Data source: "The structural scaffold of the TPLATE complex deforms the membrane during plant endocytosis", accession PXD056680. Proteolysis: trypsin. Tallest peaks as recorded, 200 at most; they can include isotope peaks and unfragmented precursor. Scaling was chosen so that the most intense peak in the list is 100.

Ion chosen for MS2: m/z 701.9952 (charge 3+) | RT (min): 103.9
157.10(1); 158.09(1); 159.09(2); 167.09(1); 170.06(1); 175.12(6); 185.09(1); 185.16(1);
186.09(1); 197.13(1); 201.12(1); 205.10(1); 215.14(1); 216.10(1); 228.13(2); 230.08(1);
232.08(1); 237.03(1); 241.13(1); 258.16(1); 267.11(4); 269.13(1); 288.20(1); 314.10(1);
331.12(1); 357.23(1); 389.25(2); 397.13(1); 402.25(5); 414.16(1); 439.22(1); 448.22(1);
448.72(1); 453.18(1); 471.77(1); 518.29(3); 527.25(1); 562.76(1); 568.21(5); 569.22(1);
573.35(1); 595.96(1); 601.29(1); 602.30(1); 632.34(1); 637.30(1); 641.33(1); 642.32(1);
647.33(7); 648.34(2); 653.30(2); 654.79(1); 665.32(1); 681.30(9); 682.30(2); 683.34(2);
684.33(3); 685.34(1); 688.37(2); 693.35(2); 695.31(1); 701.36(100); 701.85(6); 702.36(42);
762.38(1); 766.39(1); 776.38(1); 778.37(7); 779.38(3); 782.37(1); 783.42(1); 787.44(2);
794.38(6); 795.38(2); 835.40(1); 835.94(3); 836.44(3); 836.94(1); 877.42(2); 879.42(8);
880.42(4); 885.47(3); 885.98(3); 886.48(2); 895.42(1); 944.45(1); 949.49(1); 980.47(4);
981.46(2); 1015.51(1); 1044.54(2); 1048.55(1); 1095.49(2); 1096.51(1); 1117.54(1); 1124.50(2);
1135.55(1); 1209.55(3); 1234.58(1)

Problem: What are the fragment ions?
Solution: 175.12 [y1], 288.20 [y2], 389.25 [y3], 518.29 [y4], 647.33 [y5], 778.37 [y6], 879.42 [y7], 980.47 [y8], 1095.49 [y9], 1209.55 [y10], 267.11 [b2], 453.18 [b3], 568.21 [b4], 681.30 [b5], 794.38 [b6], 448.22 [b7^2], 1124.50 [b9], 562.76 [b9^2], 158.09 [y1-NH3], 776.38 [b6-H2O], 877.42 [b7-H2O], 439.22 [b7-H2O^2], 654.79 [b11-H2O^2], 653.30 [a5], 766.39 [a6], 197.13 [internal-LT-H2O], 215.14 [internal-LT], 216.10 [internal-TN], 230.08 [internal-ND], 331.12 [internal-TND], 159.09 [W immonium], 448.72 [b7^2 iso1], 569.22 [b4 iso1], 648.34 [y5 iso1], 682.30 [b5 iso1], 779.38 [y6 iso1], 795.38 [b6 iso1], 880.42 [y7 iso1]

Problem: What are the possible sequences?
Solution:
* HEWDILTNDTTMEETIR: 0.99